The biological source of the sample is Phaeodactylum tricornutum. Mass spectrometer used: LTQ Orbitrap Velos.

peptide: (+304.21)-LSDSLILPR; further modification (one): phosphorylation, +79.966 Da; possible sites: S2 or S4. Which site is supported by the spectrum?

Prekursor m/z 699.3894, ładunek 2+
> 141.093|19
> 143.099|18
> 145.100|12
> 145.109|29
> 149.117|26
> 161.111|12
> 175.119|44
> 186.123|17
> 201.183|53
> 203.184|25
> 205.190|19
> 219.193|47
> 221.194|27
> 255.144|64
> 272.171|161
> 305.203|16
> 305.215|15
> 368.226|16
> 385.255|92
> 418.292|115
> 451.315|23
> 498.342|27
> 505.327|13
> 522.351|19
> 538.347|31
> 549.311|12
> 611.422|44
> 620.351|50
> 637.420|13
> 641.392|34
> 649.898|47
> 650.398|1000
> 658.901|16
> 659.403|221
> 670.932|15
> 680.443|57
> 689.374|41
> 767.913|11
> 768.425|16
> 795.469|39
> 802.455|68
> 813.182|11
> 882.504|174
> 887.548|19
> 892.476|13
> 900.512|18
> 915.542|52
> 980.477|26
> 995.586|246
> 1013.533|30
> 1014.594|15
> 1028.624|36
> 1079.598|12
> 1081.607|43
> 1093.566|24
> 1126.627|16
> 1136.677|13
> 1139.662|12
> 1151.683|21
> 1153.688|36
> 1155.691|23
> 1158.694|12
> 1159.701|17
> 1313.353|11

The site turns out to be S4: (+304.21)-LSDS(+79.97)LILPR. The ion evidence from b2 at 505.327 and b3 at 620.351 matches a modified S4 and not a modification on S2.

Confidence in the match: 0.99
Peaks accounted for: {"y1": 175.119, "y2": 272.171, "y3": 385.255, "y4": 498.342, "y5": 611.422, "y8": 980.477, "b1": 418.292, "b2": 505.327, "b3": 620.351, "b6": 1013.533, "y2-NH3": 255.144, "y3-NH3": 368.226, "y6-H3PO4": 680.443, "y7-H3PO4": 795.469, "y8-H3PO4": 882.504, "b4-H3PO4": 689.374, "b5-H3PO4": 802.455, "b6-H3PO4": 915.542, "b7-H3PO4": 1028.624, "parent-H3PO4²⁺": 650.398, "intact tag": 305.215}